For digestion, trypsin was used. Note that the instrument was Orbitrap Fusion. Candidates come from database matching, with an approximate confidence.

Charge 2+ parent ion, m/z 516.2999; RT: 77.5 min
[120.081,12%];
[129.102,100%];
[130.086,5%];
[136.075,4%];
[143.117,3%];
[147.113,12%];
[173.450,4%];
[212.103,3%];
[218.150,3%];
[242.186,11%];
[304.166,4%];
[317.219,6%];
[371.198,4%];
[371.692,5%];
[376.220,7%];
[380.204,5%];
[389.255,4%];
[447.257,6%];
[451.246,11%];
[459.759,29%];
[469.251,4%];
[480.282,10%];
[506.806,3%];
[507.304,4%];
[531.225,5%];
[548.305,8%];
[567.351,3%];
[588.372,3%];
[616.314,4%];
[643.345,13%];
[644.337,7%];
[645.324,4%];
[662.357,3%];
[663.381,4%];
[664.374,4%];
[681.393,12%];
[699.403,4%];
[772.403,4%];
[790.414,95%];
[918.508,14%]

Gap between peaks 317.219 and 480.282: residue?
Observed 163.063, residue mass 163.063, matched to tyrosine (Y).

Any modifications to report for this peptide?
None to report.

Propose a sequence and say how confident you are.
  IKFYYGIK (0.99)

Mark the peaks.
* 120.081 = immonium F
* 129.102 = y1-H2O
* 130.086 = y1-NH3
* 136.075 = immonium Y
* 147.113 = y1
* 242.186 = b2
* 317.219 = y3
* 389.255 = b3
* 451.246 = y7-NH3^2
* 459.759 = y7^2
* 480.282 = y4
* 531.225 = internal FYYG
* 643.345 = y5
* 772.403 = b6
* 790.414 = y6
* 918.508 = y7

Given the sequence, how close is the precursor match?
That is an error of +0.1 ppm, since the calculated m/z is 516.2999.

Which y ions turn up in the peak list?
y1, y3, y4, y5, y6 and y7.

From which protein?
Phosphoglucomutase (ABID13_002388, A0A3E2VC02, Enterocloster citroniae), residues 545 to 552; the same sequence is also encoded elsewhere (other genes: 2).